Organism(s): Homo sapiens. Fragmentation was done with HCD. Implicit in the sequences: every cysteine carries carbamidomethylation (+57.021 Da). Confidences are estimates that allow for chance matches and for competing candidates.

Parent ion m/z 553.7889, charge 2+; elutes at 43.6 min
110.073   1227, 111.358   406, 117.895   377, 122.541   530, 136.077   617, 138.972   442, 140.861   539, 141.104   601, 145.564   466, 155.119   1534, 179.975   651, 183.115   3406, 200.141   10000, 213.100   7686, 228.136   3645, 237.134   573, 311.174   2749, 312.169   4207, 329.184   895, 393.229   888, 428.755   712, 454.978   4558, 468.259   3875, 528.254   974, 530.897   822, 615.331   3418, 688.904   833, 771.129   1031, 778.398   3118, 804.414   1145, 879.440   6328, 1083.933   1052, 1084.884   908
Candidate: NLTYFGVVHG
Match probability: 0.99
Chemical formula: C52H75N13O14 | Theoretical neutral mass: 1105.5556 Da | Precursor mass error: +6.9 ppm | Share of listed intensity explained: 70% | Protein match: WD repeat-containing protein 54 (WDR54, Q9H977) | Precursor neutral mass: 1105.563 Da | Stretches of unproven order: N1-L2, G6-V7, H9-G10
Annotation:
* 110.073 = H immonium
* 136.077 = Y immonium
* 200.141 = a2
* 213.100 = y2
* 228.136 = b2
* 237.134 = internal VH
* 311.174 = b3-18
* 312.169 = y3
* 329.184 = b3
* 393.229 = y4-18
* 468.259 = y5
* 615.331 = y6
* 778.398 = y7
* 879.440 = y8